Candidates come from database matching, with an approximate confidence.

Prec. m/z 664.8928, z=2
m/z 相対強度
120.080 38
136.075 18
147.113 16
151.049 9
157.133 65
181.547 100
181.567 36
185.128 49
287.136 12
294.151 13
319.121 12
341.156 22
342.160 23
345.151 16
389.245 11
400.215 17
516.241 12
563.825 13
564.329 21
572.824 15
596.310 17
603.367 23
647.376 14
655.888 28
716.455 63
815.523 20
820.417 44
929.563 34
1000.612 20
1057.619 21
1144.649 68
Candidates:
- ALSGANVLTLIEK	very high, 99%
Modifications: none | Molecular formula: C59H105N15O19 | Error: -0.1 ppm | Share of listed intensity explained: 58% | Bond coverage: 9 of 12 | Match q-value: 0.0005 | From protein: Prolow-density lipoprotein receptor-related protein 1 (Lrp1, Q91ZX7) | Protein's organism: Mus musculus | Measured neutral mass: 1327.771 Da | Residues the ladder does not order: A1-L2, T9-L10, I11-E12
Ions assigned:
y1: 147.113
a2: 157.133
b2: 185.128
y3: 389.245
b5: 400.215
y11-H2O²⁺: 563.825
y11-NH3²⁺: 564.329
y11²⁺: 572.824
b7-NH3: 596.310
y5: 603.367
precursor-H2O²⁺: 655.888
y6: 716.455
y7: 815.523
y8: 929.563
y9: 1000.612
y10: 1057.619
y11: 1144.649

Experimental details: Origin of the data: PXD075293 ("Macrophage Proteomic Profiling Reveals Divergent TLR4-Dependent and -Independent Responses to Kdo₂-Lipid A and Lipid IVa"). Sample origin: Mus musculus. Recorded for this sample: strain: immortalized bone-marrow-derived macrophages (iBMDM); material: cells; genotype: wild type; treatment: Pam3CSK4 priming then transfected Kdo2-lipid A (double stimulation); time: 6 h priming then 24 h transfection. The peptides come from proteins digested with trypsin. MS instrument: LTQ Orbitrap Elite | fragmentation: HCD.